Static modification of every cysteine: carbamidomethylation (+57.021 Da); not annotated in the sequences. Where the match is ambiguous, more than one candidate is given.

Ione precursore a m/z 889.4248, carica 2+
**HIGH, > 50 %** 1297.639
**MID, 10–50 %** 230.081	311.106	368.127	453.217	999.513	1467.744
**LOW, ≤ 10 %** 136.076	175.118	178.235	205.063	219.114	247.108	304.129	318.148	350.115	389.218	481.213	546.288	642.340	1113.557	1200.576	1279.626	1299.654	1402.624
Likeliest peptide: YM(ox)GLPSNPNLEELER
Confidence: very strong, 99%
Modified residues: oxidation on M2 | Calculated mass: 1776.8353 Da | Precursor mass error: -0.1 ppm | Explained intensity: 93% | Cleavages seen: 8 of 14
Matched peaks: 136.08 = immonium Y, 175.12 = y1, 205.06 = int. M(ox)G, 247.11 = b2-CH4SO, 304.13 = b3-CH4SO, 311.11 = b2, 318.15 = int. M(ox)GL, 350.12 = b3-H2O, 368.13 = b3, 453.22 = a4, 481.21 = b4, 546.29 = y4, 999.51 = y8, 1113.56 = y9, 1200.58 = y10, 1279.63 = y11-H2O, 1297.64 = y11, 1467.74 = y13

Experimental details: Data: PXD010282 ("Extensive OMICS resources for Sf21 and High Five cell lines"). Species listed for the study: Spodoptera frugiperda and Trichoplusia ni. Sample conditions: strain: High Five; material: cells; extract: tryptic peptides, high pH reversed-phase prefractionated; method: MaxQuant Andromeda peak list, HCD FTMS. The protein sample was treated with trypsin for digestion. The peak lists were processed by MaxQuant, which moves fragments of known charge to their 1+ m/z.